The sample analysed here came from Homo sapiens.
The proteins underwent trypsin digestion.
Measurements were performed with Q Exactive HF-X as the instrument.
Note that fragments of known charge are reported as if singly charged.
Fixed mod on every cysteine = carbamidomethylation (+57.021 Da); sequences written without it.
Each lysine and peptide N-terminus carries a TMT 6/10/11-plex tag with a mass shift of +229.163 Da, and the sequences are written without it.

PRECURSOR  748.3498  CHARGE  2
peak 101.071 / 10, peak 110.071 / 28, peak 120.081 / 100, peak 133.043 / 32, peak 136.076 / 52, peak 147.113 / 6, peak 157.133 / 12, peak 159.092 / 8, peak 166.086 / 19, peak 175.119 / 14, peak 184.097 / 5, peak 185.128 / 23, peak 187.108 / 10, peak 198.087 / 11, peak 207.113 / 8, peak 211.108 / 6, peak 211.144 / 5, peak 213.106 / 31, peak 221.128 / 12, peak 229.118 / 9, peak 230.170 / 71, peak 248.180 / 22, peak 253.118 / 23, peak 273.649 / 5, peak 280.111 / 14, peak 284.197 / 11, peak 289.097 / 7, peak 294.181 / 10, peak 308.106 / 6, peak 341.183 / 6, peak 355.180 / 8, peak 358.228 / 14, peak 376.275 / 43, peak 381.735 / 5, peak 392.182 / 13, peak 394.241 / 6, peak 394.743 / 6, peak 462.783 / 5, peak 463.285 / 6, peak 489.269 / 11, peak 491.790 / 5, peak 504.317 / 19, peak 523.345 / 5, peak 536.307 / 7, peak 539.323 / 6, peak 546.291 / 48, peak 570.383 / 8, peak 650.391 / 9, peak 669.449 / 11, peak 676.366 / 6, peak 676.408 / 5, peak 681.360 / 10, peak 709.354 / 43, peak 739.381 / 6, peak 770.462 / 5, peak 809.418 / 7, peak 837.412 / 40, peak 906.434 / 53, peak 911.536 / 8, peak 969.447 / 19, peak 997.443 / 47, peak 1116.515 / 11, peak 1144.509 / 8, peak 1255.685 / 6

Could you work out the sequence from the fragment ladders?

Precursor m/z = 748.3498, charge = 2+, neutral mass = 1494.685 Da.

For the b series, read from the N-terminus and start from a proton (1.007):
b1 358.228: +357.221 = Q with the terminal +229.16
b2 489.269: +131.041 = M
b3 546.291: +57.022 = G
b4 709.354: +163.063 = Y
b5 837.412: +128.058 = Q
b6 997.443: +160.031 = C(+57.02)
b7 1144.509: +147.066 = F
Subtract the last b ion from the whole peptide (MH+, less water): 333.17 = a gap, left open

Combined: QMGYQCF[gap 333.17]. These steps give only the mass of each gap.

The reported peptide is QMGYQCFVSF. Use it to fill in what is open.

333.17 Da is VSF, whose residues add up to 333.169.
Peptide mass: 1494.684 Da (calculated).

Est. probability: 99%
Annotated peaks: [(101.071, "immonium Q"), (120.081, "immonium F"), (133.043, "immonium C(cam)"), (136.076, "immonium Y"), (166.086, "y1"), (230.170, "cleaved tag"), (253.118, "y2"), (358.228, "b1"), (489.269, "b2"), (546.291, "b3"), (681.360, "a4"), (709.354, "b4"), (809.418, "a5"), (837.412, "b5"), (969.447, "a6"), (997.443, "b6"), (1116.515, "a7"), (1144.509, "b7")]